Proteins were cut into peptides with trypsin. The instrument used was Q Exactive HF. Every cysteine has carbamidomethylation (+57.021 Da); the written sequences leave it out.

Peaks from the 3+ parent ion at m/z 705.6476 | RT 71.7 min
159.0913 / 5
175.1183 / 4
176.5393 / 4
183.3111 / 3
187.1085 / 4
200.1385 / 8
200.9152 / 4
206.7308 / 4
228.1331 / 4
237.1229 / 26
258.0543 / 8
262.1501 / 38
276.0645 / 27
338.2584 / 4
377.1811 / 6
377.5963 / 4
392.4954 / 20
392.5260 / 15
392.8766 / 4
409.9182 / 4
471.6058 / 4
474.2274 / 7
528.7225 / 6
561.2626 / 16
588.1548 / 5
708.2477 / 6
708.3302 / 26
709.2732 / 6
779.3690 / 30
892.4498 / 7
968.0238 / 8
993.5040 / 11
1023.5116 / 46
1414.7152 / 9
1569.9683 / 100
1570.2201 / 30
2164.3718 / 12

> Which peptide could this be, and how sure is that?
TYDGDPADTWTIAFSPDSR
How sure: 99%
Not ruled out: none close

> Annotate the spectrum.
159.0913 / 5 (imm(W))
175.1183 / 4 (y1)
176.5393 / 4 (?)
183.3111 / 3 (?)
187.1085 / 4 (?)
200.1385 / 8 (?)
200.9152 / 4 (?)
206.7308 / 4 (?)
228.1331 / 4 (?)
237.1229 / 26 (a2)
258.0543 / 8 (?)
262.1501 / 38 (y2)
276.0645 / 27 (?)
338.2584 / 4 (?)
377.1811 / 6 (y3)
377.5963 / 4 (?)
392.4954 / 20 (?)
392.5260 / 15 (?)
392.8766 / 4 (?)
409.9182 / 4 (?)
471.6058 / 4 (?)
474.2274 / 7 (y4)
528.7225 / 6 (?)
561.2626 / 16 (y5)
588.1548 / 5 (?)
708.2477 / 6 (?)
708.3302 / 26 (y6)
709.2732 / 6 (?)
779.3690 / 30 (y7)
892.4498 / 7 (y8)
968.0238 / 8 (?)
993.5040 / 11 (y9)
1023.5116 / 46 (?)
1414.7152 / 9 (?)
1569.9683 / 100 (?)
1570.2201 / 30 (?)
2164.3718 / 12 (?)

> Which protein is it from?
WD repeat-containing protein SL1-17 (Q26544), residues 98 to 116; the same sequence is also encoded elsewhere (other genes: 2).

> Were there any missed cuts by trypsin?
There are none.

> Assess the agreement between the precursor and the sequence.
With a calculated m/z of 705.6482, the error comes to -0.9 ppm.

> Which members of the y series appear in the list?
y1, y2, y3, y4, y5, y6, y7, y8 and y9.